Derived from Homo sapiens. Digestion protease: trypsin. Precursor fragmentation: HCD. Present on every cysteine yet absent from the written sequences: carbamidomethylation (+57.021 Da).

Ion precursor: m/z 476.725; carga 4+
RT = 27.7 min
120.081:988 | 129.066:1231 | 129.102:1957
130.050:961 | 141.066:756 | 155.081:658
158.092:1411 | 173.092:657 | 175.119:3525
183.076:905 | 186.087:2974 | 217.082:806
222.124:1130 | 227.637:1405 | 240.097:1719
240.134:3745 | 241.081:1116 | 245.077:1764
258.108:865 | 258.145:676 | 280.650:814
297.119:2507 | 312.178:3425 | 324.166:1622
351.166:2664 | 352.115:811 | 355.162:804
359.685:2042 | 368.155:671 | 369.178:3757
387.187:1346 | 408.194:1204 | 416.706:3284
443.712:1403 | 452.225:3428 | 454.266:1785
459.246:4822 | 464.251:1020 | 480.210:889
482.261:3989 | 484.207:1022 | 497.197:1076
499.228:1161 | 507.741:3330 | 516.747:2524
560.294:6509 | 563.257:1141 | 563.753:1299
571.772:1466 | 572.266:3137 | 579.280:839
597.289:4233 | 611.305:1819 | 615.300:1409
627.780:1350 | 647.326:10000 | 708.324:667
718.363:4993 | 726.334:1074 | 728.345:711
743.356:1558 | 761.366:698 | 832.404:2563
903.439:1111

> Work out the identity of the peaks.
120.081 is immonium F, 158.092 is y1-NH3, 175.119 is y1, 186.087 is internal-AN, 217.082 is internal-DE-CO, 240.097 is internal-EQ-H2O, 240.134 is b2-H2O, 245.077 is internal-DE, 258.108 is internal-EQ, 258.145 is b2, 280.650 is y4^2+, 312.178 is y2, 324.166 is y5^2+, 359.685 is y6^2+, 369.178 is b3-H2O, 387.187 is b3, 408.194 is y7-NH3^2+, 416.706 is y7^2+, 443.712 is y8-NH3^2+, 452.225 is y8^2+, 459.246 is y3, 482.261 is b4-H2O, 507.741 is y9-H2O^2+, 516.747 is y9^2+, 560.294 is y4, 571.772 is y10-H2O^2+, 572.266 is y10-NH3^2+, 597.289 is b5-H2O, 615.300 is b5, 647.326 is y5, 718.363 is y6, 726.334 is b6-H2O, 832.404 is y7, 903.439 is y8

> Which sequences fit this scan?
EKEIDEQEANASTFHR
Confidence: 0.99

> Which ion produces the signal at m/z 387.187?
Peak at m/z 387.187, assigned b3: the first 3 residues (EKE), charge 1+.

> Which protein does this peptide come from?
E3 ubiquitin-protein ligase HERC2 (HERC2, O95714), residues 968 to 983.

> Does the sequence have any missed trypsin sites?
Missed cleavage count: 1; located after K2.

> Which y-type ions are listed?
y1, y2, y3, y4, y5, y6, y7, y8 and y9.